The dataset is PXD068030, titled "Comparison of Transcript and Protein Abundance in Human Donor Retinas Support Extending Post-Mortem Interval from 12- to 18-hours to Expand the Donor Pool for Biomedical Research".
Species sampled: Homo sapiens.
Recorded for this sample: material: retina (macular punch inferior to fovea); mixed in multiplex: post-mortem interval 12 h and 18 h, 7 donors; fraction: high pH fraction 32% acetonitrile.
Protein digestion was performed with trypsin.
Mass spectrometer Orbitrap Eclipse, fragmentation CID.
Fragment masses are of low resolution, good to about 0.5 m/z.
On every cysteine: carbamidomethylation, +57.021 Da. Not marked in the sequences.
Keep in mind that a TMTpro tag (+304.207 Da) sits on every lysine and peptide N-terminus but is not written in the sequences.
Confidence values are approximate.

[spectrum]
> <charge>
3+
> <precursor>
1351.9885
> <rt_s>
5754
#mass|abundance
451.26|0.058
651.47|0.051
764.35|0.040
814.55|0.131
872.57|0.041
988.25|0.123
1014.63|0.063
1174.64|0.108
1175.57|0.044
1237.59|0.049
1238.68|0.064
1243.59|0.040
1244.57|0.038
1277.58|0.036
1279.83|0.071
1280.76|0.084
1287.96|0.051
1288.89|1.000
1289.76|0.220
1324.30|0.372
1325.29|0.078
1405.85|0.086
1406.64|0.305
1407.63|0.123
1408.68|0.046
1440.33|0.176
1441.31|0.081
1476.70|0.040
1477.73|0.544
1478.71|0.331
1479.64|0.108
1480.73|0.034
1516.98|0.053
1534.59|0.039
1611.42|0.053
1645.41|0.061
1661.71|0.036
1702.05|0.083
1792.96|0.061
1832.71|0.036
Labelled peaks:
y3	651.47
y4	814.55
y6	1014.63
y7	1174.64
y10	1516.98
y13(2+)	872.57
y15(2+)	988.25
y21(2+)	1288.89
y22(2+)	1324.30
y23(2+)	1405.85
y27(2+)	1645.41
b4	764.35
b8	1243.59
b9	1406.64
b10	1477.73
b12	1661.71
b14	1832.71
b24(2+)	1440.33
b28(2+)	1702.05
y21-H2O(2+)	1279.83
b27-H2O(2+)	1611.42
b30-H2O(2+)	1792.96
y7 13C	1175.57
b8 13C	1244.57
b9 13C	1407.63
b10 13C	1478.71
Matches:
- SSWVM(ox)TCAYAPSGNFVACGGLDNICSIYSLK selected as M+1, probability 0.90
PTMs: oxidation on M5
Neutral mass: 4052.944 Da (M+1 peak)
Residues the ladder does not order: S1-V4, M5-A8, P11-S12, G13-N14, F15-V16, A17-C18, G19-L21, D22-I24, S26-I27, S29-K31